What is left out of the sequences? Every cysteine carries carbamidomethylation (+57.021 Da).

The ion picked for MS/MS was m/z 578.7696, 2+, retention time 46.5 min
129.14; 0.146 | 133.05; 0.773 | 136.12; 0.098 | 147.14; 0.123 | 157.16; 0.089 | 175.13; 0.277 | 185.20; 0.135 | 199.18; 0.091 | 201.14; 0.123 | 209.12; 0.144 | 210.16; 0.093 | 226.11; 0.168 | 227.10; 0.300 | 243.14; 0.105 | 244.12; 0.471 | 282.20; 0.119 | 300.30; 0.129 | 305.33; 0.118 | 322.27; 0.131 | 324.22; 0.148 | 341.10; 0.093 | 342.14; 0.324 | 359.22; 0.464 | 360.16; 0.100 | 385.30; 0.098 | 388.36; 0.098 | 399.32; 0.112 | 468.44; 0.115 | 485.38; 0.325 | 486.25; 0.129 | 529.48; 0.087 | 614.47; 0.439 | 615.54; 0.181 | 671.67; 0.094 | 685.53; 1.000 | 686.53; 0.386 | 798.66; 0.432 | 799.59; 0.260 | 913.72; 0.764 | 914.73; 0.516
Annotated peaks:
175.13  y1
322.27  y2
485.38  y3
614.47  y4
685.53  y5
798.66  y6
913.72  y7
244.12  b2
359.22  b3
157.16  y1-H2O
305.33  y2-NH3
468.44  y3-NH3
226.11  b2-H2O
227.10  b2-NH3
341.10  b3-H2O
342.14  b3-NH3
136.12  immonium Y
360.16  b3 13C
486.25  y3 13C
615.54  y4 13C
686.53  y5 13C
799.59  y6 13C
914.73  y7 13C
Call: DQDLAEYFR (near certain, 99%)
Mods: none
Molecular formula: C51H73N13O18
Theoretical neutral mass: 1155.5197 Da
Mass error: +4.3 ppm
Intensity explained: 73%
Cleavages seen: 7 of 8
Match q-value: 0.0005
Precursor neutral mass: 1155.525 Da
Order not shown by the fragments: D1-Q2

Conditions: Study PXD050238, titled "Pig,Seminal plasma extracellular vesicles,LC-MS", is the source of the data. This one is from Sus scrofa domesticus. Proteomics of seminal plasma extracellular vesicles from boars with extremely high or low sperm motility, to find protein biomarkers related to sperm motility. Twelve boars were studied, six per motility group. Recorded for this sample: strain: Yorkshire; material: seminal plasma extracellular vesicles; extract: ultracentrifugation-isolated vesicles, urea lysis, FASP trypsin digest. Proteins were subjected to digestion with trypsin. Peptides were fragmented with HCD and the spectra were recorded on Orbitrap Fusion. Fragment m/z values are accurate only to about 0.5.